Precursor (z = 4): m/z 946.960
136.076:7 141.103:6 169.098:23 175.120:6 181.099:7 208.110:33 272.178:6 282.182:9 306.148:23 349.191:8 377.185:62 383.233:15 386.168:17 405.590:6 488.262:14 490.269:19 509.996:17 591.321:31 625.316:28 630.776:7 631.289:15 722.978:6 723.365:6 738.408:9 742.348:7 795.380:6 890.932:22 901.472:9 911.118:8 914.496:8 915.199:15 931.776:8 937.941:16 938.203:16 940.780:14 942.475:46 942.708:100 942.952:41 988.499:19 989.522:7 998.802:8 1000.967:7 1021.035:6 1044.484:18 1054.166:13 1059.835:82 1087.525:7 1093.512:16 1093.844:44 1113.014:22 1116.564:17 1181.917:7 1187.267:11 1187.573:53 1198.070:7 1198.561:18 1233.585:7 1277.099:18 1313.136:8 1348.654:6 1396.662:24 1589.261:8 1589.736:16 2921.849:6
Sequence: QPPALTPSSNPAASAGLHSSMSSYSLEQSYLHQNAR (confidence 0.90)
Modifications: none
Calculated monoisotopic mass: 3783.7911 Da
Explained intensity: 65%
Bonds covered: 17 of 35
Order not fixed by the main ion series: Q1-L5, P7-N10, P11-A13, G16-L17, S20-Y24, S25-E27, Q33-A35
Assignments:
136.076: imm. Y
141.103: int PA-CO
169.098: int PA
175.120: y1
208.110: b2-H2O
282.182: int PAL
306.148: b3-NH3
377.185: b4-NH3
383.233: int PALT
386.168: int PSSN
488.262: y4
490.269: b5-NH3
591.321: b6-NH3
625.316: y5
723.365: y12 2+
738.408: y6
742.348: y19 3+
901.472: y7
942.708: p-NH3 4+
942.952: p-NH3 4+ isotope
988.499: y8
1000.967: y17 2+
1044.484: y18 2+
1059.835: y30 3+
1093.512: y31 3+
1093.844: y31 3+ isotope
1113.014: y19 2+
1116.564: y9
1198.070: y21 2+
1233.585: y22 2+
1277.099: y23 2+
1396.662: y26 2+
1589.261: y30 2+

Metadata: Species sampled: Homo sapiens. Enzyme used for proteolysis: trypsin. Which fragmentation method? HCD.